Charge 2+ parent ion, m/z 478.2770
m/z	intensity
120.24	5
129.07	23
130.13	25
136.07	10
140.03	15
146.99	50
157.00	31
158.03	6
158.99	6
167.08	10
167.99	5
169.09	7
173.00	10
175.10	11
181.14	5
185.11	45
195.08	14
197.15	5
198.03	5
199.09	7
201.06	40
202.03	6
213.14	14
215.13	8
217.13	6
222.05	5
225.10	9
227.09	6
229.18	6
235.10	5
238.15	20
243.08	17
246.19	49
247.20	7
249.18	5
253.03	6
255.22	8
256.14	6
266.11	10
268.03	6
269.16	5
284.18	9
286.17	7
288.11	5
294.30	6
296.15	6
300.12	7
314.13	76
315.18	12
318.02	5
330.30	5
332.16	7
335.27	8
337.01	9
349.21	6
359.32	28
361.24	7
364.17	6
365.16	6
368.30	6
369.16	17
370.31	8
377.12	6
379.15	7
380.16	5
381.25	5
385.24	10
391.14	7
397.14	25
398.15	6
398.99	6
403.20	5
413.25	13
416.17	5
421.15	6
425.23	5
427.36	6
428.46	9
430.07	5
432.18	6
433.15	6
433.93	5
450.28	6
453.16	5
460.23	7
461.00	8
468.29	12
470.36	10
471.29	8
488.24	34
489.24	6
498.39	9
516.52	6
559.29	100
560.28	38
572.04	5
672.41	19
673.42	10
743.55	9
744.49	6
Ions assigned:
| m/z | ion |
|---|---|
| 129.07 | y1-18 |
| 130.13 | y1-17 |
| 146.99 | y1 |
| 185.11 | a2 |
| 195.08 | b2-18 |
| 213.14 | b2 |
| 246.19 | y2 |
| 266.11 | b3-18 |
| 284.18 | b3 |
| 359.32 | y3 |
| 379.15 | b4-18 |
| 397.14 | b4 |
| 398.15 | b4 iso1 |
| 450.28 | b5-18 |
| 468.29 | b5 |
| 488.24 | y4 |
| 489.24 | y4 iso1 |
| 559.29 | y5 |
| 560.28 | y5 iso1 |
| 672.41 | y6 |
| 673.42 | y6 iso1 |
| 743.55 | y7 |
Top hit: (-17.03)-QTALAELVK
Confidence: 99%
Formula: C43H74N10O14
Monoisotopic mass: 954.5386 Da
Share of listed intensity explained: 44%
Cleavages seen: 7 of 8
Order not shown by the fragments: Q1-T2

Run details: Sample: Mus musculus. Instrument: Orbitrap Fusion Lumos. The fragment scans are low resolution (about ±0.5 m/z).